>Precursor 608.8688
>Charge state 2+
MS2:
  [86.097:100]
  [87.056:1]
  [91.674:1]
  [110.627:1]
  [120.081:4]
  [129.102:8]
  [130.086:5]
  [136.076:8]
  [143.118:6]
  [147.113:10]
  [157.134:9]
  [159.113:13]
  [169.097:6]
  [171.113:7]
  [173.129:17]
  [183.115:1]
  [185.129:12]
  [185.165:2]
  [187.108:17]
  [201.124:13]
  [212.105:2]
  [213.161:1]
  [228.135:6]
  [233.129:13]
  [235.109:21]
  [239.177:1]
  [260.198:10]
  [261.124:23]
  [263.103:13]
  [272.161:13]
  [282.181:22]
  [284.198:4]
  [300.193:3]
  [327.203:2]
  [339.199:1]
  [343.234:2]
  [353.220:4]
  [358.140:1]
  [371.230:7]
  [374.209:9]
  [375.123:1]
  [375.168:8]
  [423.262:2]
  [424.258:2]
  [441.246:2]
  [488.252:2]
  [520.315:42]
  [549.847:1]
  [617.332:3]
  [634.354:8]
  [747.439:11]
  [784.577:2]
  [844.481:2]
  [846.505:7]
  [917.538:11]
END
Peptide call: VSLAVLNPYIK
Confidence in the match: 99%
PTMs: none
Elemental formula: C58H97N13O15
Theoretical neutral mass: 1215.7227 Da
Share of listed intensity explained: 90%
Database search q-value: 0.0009
Protein's organism: Mus musculus
Neutral mass: 1215.723 Da
Fragment annotation: 86.10 = immonium L/I | 87.06 = immonium N | 129.10 = y(1)-18 | 130.09 = y(1)-17 | 136.08 = immonium Y | 143.12 = int(AV-28) | 147.11 = y(1) | 157.13 = int(LA-28) | 159.11 = a(2) | 169.10 = b(2)-18 | 171.11 = int(AV) | 173.13 = int(SL-28) | 183.12 = int(SL-18) | 185.13 = int(LA) | 185.17 = int(VL-28) | 187.11 = b(2) | 201.12 = int(SL) | 212.11 = int(NP) | 213.16 = int(VL) | 228.14 = int(LN) | 233.13 = int(PY-28) | 260.20 = y(2) | 261.12 = int(PY) | 272.16 = int(SLA) | 282.18 = b(3)-18 | 284.20 = int(LAV) | 300.19 = b(3) | 327.20 = int(VLN) | 343.23 = a(4) | 353.22 = b(4)-18 | 371.23 = b(4) | 374.21 = int(PYI) | 375.17 = int(NPY) | 423.26 = y(3) | 424.26 = int(VLNP) | 488.25 = int(LNPY) | 520.32 = y(4) | 617.33 = y(5)-17 | 634.35 = y(5) | 747.44 = y(6) | 846.51 = y(7) | 917.54 = y(8)

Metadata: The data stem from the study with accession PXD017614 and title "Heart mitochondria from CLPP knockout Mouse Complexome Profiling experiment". Source organism: Mus musculus. Sample details: material: heart mitochondria; extract: digitonin, BN-PAGE gel slices. Proteolysis was carried out with trypsin. Spectrometer: Q Exactive. Fragments with a clear isotope pattern were recalculated as singly charged ions.